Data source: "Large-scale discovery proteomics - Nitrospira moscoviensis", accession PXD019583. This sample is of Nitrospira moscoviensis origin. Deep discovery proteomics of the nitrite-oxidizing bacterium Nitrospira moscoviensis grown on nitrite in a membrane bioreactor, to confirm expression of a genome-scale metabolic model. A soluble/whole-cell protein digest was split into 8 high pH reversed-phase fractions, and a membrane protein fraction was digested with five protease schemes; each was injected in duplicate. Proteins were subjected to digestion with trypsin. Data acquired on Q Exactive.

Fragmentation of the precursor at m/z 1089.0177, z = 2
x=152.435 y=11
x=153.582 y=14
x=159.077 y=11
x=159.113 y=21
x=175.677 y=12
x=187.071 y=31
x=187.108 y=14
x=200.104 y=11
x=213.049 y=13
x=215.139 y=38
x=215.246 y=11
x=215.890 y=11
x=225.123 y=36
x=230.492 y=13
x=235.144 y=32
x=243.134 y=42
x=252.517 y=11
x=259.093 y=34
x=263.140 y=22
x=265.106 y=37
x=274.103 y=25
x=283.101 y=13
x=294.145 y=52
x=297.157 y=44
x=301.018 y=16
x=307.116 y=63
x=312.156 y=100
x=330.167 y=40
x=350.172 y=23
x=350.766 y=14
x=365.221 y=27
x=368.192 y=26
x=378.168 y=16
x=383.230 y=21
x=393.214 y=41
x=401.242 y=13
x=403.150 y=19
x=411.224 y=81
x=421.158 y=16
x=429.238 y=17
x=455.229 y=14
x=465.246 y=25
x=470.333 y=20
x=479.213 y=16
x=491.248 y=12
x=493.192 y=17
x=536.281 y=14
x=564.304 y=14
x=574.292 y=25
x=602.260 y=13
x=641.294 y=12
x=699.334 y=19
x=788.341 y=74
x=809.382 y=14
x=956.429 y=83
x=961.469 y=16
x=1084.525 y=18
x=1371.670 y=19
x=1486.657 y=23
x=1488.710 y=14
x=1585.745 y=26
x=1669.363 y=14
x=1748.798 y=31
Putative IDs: {"ELSVYVDDTAKPAPAQASGEE": "high"}
Modified residues: none | Formula: C93H145N23O37 | Calculated mass: 2176.0172 Da | Error: +1.7 ppm | Explained intensity: 66% | Backbone bonds with an ion: 9 of 20 | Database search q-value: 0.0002 | Source protein: DNA-directed RNA polymerase subunit omega (rpoZ, A0A0K2GC18) | Position in protein: 101-121 | Taxon: Nitrospira moscoviensis | Measured neutral mass: 2176.021 Da | Order not shown by the fragments: E1-L2, D7-A10, P12-A13, P14-A17, S18-E21
Ions assigned: 159.08 [int(AS)]; 159.11 [int(SV-CO)]; 187.07 [int(GE)]; 187.11 [int(SV)]; 200.10 [int(AQ)]; 215.14 [a2]; 225.12 [b2-H2O]; 235.14 [int(VY-CO)]; 243.13 [b2]; 259.09 [y2-H2O]; 263.14 [int(VY)]; 274.10 [int(SGE)]; 297.16 [int(PAQ)]; 312.16 [b3-H2O]; 330.17 [b3]; 350.17 [int(SVY)]; 368.19 [int(APAQ)]; 378.17 [int(YVD)]; 401.24 [a4]; 403.15 [y4-H2O]; 411.22 [b4-H2O]; 421.16 [y4]; 429.24 [b4]; 465.25 [int(PAPAQ)]; 493.19 [int(YVDD)]; 536.28 [int(PAPAQA)]; 574.29 [b5-H2O]; 788.34 [y8]; 956.43 [y10]; 1084.53 [y11]; 1371.67 [b13-H2O]; 1486.66 [y15]; 1585.75 [y16]; 1748.80 [y17]